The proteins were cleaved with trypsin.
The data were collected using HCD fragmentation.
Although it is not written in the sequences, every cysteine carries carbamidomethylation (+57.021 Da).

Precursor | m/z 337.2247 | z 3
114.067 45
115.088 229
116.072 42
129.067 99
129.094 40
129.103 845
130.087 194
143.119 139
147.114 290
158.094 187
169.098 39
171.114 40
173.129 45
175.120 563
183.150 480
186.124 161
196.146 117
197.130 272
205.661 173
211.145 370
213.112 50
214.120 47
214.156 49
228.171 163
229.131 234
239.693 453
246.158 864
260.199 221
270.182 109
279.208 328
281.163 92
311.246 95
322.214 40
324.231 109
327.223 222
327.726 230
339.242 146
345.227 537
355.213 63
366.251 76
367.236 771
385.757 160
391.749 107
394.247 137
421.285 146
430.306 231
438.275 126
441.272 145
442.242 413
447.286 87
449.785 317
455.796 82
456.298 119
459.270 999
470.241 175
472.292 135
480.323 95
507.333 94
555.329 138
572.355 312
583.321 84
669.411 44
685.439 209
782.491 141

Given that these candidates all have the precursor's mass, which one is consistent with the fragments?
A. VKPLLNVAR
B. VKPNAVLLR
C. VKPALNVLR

Choose A, VKPLLNVAR. b and y ions that find a matching peak: 10 for A, 6 for B and 6 for C.

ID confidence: 99%
Ion assignments: 143.12 int VA-CO, 158.09 y1-NH3, 171.11 int VA, 175.12 y1, 186.12 int NV-CO, 211.15 b2-NH3, 214.12 int NV, 228.17 b2, 229.13 y2-NH3, 246.16 y2, 324.23 int PLL, 339.24 int KPL, 345.23 y3, 391.75 y7^2+, 421.29 b4-NH3, 438.28 int PLLN, 442.24 y4-NH3, 447.29 y8-NH3^2+, 455.80 y8^2+, 459.27 y4, 555.33 y5-NH3, 572.36 y5, 685.44 y6, 782.49 y7